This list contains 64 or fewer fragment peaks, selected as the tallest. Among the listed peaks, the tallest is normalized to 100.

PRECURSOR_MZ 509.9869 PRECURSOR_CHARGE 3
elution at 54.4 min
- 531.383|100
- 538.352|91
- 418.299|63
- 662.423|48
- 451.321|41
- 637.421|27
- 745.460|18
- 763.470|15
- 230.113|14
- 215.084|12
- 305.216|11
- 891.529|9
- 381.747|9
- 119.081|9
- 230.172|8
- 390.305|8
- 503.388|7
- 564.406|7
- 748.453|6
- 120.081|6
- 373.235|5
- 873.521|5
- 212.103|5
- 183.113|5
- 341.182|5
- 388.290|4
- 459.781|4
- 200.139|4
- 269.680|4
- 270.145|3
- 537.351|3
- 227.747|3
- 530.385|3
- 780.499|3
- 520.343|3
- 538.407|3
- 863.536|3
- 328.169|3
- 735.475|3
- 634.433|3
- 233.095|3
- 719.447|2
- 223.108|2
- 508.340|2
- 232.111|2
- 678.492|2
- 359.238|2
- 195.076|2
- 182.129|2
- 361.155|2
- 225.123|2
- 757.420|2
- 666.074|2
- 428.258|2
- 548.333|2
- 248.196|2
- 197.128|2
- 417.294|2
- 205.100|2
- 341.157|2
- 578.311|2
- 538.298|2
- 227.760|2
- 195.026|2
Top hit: [TMTpro]-LIMTQVSK[TMTpro]
Probability: 0.99
Modifications: a TMTpro tag on the N-terminus and a TMTpro tag on K8; Molecular formula: C56[13C]14H124N12[15N]4O18S; Theoretical neutral mass: 1526.9351 Da; Share of listed intensity explained: 80%; Cleavages seen: 7 of 7; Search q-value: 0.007; Taxon: Homo sapiens; Measured neutral mass: 1526.939 Da
Fragment assignments:
| m/z | ion |
|---|---|
| 205.100 | internal-MT-CO |
| 212.103 | internal-TQ-H2O |
| 215.084 | internal-MT-H2O |
| 230.113 | internal-TQ |
| 233.095 | internal-MT |
| 269.680 | y2 2+ |
| 305.216 | tag ion |
| 361.155 | internal-MTQ |
| 390.305 | a1 |
| 418.299 | b1 |
| 451.321 | y1 |
| 503.388 | a2 |
| 520.343 | y2-H2O |
| 531.383 | b2 |
| 538.352 | y2 |
| 634.433 | a3 |
| 637.421 | y3 |
| 662.423 | b3 |
| 735.475 | a4 |
| 745.460 | b4-H2O |
| 748.453 | y4-NH3 |
| 763.470 | b4 |
| 863.536 | a5 |
| 873.521 | b5-H2O |
| 891.529 | b5 |

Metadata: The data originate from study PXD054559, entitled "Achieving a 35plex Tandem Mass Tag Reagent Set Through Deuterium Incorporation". organism=Homo sapiens. Sample conditions: material: cells. Digested with trypsin. Fragmentation | HCD.